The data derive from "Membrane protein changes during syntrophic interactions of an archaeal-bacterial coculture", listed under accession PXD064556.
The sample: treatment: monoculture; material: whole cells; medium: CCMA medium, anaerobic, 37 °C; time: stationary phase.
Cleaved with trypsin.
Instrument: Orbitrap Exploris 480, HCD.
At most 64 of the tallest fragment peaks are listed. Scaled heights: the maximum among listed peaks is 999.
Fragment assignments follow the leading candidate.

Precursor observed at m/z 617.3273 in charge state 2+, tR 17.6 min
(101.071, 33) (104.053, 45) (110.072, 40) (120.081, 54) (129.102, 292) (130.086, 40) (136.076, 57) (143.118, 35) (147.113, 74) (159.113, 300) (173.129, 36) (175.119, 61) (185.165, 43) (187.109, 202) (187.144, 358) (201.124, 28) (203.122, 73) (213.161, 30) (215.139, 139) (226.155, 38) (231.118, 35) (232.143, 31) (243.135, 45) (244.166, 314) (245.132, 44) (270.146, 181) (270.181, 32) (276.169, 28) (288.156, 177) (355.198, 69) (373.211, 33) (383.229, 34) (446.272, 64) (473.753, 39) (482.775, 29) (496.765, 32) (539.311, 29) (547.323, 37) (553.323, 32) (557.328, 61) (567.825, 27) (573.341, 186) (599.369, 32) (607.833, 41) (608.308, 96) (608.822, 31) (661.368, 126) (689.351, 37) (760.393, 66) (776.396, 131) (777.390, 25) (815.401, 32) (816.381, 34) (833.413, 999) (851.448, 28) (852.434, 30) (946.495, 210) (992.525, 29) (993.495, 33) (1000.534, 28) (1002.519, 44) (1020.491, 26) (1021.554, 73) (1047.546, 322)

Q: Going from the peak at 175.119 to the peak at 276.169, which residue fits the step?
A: The match is threonine (T): gap 101.050, residue mass 101.048.

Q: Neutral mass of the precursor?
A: Using (m/z − 1.00728) × 2, the mass is 1232.640 Da.

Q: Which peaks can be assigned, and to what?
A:
* 833.413 = y8+
* 187.144 = TI-CO internal
* 1047.546 = y10+
* 159.113 = a2+
* 946.495 = y9+
* 187.109 = b2+
* 270.146 = b3-H2O+
* 288.156 = b3+
* 215.139 = TI internal
* 776.396 = y7+
* 661.368 = y6+
* 446.272 = y4+
* 175.119 = y1+
* 473.753 = y9++
* 547.323 = y5+
* 173.129 = VT-CO internal
* 383.229 = b4-H2O+
* 816.381 = y8-NH3+
* 373.211 = TGIT internal
* 815.401 = y8-H2O+
* 608.822 = p-NH3++
* 276.169 = y2+
* 201.124 = VT internal

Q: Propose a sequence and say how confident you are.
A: SVTIGDNTGITR (firm, 99%)

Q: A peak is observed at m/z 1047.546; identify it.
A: The signal at m/z 1047.546 corresponds to y10+, namely the last 10 residues (TIGDNTGITR), charge 1+.

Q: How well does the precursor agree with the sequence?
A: The m/z should be 617.3253 in theory, so the error is +3.2 ppm.

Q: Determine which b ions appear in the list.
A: b2 and b3.